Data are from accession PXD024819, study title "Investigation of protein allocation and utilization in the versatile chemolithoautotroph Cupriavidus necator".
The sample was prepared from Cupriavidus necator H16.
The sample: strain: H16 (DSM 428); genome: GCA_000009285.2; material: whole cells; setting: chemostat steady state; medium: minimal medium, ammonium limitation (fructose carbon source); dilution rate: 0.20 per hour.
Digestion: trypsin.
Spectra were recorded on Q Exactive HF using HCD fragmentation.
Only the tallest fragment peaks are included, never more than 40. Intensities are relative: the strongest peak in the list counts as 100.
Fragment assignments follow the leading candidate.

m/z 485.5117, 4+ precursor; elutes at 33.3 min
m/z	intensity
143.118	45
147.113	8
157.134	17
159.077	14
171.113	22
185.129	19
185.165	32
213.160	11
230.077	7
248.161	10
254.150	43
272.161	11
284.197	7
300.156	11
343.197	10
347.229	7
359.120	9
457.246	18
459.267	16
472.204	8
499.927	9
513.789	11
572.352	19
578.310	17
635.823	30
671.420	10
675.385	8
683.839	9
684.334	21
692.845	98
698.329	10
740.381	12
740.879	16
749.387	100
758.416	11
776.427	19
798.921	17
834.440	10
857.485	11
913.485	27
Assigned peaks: {"y1 +K": 147.11, "y2 +T": 248.16, "y3 +V": 347.23, "y6 +GRD": 675.39, "y7 +T": 776.43, "y8 +H": 913.49, "y8++": 457.25, "y9++ +I": 513.79, "y10++ +E": 578.31, "y11++ +D": 635.82, "y12++ +N": 692.85, "y13++ +L": 749.39, "y13+++": 499.93, "y14++ +V": 798.92, "y15++ +A": 834.44, "b2 +GT": 159.08, "b3 +L": 272.16, "b4 +A": 343.20, "y7-H2O": 758.42, "y12-H2O++": 683.84, "y12-NH3++": 684.33, "y13-H2O++": 740.38, "y13-NH3++": 740.88, "b3-H2O": 254.15, "int AV-CO": 143.12, "int LA-CO": 157.13, "int AV": 171.11, "int LA": 185.13, "int VL-CO": 185.17, "int VL": 213.16, "int ND": 230.08, "int LAV": 284.20, "int NDE": 359.12, "int LNDE": 472.20}
Potential peptides:
1. GTLAVLNDEIHTGRDVTK	0.99
Modified residues: none
Precursor mass error: +0.3 ppm
Bond coverage: 14 of 17
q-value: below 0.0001
Measured neutral mass: 1938.018 Da
Order taken from the database: G1-T2, G13-D15